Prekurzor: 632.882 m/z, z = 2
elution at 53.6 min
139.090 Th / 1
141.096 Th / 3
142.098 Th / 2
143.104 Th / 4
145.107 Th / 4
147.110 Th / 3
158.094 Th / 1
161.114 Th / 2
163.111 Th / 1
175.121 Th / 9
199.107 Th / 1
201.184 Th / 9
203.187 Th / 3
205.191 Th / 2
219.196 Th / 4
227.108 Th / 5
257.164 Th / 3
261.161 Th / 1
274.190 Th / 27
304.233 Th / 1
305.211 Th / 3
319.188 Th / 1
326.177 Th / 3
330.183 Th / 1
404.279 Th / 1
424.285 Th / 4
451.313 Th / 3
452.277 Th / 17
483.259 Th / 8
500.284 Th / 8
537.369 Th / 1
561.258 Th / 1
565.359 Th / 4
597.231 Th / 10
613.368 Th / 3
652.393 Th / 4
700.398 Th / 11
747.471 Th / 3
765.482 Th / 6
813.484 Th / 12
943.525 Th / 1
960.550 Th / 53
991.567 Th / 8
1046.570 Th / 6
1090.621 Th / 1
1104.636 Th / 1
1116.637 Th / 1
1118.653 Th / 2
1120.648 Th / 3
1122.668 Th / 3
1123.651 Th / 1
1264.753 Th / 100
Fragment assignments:
  175.12 y1
  274.19 y2
  500.28 y4
  613.37 y5
  700.40 y6
  813.48 y7
  452.28 b1
  565.36 b2
  652.39 b3
  765.48 b4
  991.57 b6
  158.09 y1-17
  257.16 y2-17
  483.26 y4-17
  747.47 b4-18
  424.29 a1
  537.37 a2
  1264.75 precursor
  305.21 cleaved tag
Top candidate: (itraq8)-FLSLPEVR (very strong)
Modified residues: an iTRAQ 8-plex tag on the N-terminus
Calculated monoisotopic mass: 1263.7494 Da
Species: Homo sapiens

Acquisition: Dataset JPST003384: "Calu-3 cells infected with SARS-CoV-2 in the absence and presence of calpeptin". Organism(s): Homo sapiens. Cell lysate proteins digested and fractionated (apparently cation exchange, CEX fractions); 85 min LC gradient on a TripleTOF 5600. The proteins had been digested by trypsin. Spectrometer: TripleTOF 5600.